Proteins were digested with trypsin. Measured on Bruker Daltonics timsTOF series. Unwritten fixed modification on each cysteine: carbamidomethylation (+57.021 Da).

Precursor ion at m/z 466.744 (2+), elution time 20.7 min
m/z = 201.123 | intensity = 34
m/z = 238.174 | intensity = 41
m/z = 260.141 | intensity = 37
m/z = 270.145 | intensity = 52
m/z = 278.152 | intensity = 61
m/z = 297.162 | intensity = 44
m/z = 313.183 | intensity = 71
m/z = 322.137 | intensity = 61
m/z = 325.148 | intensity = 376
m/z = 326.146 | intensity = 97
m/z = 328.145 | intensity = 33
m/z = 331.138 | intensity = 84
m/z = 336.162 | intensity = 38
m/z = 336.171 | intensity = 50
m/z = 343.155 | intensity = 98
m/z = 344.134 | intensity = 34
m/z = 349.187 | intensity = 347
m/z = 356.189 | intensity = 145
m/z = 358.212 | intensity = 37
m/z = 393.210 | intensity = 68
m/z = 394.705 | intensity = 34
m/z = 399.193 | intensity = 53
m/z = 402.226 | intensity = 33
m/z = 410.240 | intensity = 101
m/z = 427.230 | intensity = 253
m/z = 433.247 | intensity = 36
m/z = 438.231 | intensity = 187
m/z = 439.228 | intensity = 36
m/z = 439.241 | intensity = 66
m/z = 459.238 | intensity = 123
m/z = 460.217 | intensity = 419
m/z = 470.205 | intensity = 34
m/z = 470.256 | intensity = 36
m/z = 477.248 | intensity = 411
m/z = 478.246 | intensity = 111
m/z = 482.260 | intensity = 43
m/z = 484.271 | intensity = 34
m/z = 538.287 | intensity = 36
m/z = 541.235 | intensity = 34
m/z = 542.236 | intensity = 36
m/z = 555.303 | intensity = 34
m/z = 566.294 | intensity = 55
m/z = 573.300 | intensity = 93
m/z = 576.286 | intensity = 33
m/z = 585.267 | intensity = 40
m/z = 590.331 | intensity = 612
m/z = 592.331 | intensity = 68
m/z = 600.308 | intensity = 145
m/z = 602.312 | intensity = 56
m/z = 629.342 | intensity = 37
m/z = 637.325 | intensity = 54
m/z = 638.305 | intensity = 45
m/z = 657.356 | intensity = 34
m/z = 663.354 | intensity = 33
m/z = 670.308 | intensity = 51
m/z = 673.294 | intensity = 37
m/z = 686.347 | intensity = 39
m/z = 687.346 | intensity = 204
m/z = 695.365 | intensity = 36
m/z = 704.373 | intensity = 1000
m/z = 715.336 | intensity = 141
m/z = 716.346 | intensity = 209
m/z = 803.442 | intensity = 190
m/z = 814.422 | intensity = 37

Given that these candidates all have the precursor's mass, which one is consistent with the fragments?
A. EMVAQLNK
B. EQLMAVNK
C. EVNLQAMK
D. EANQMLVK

The peptide is EVNLQAMK (C).

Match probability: 0.99
Interpreted peaks: 278.152 is y2 +MK, 349.187 is y3 +A, 477.248 is y4 +Q, 590.331 is y5 +L, 704.373 is y6 +N, 803.442 is y7 +V, 402.226 is y7++, 260.141 is y2-H2O, 459.238 is y4-H2O, 460.217 is y4-NH3, 573.300 is y5-NH3, 687.346 is y6-NH3, 325.148 is b3-H2O, 438.231 is b4-H2O, 566.294 is b5-H2O, 637.325 is b6-H2O, 201.123 is a2, 356.189 is internal-NLQ, 427.230 is internal-NLQA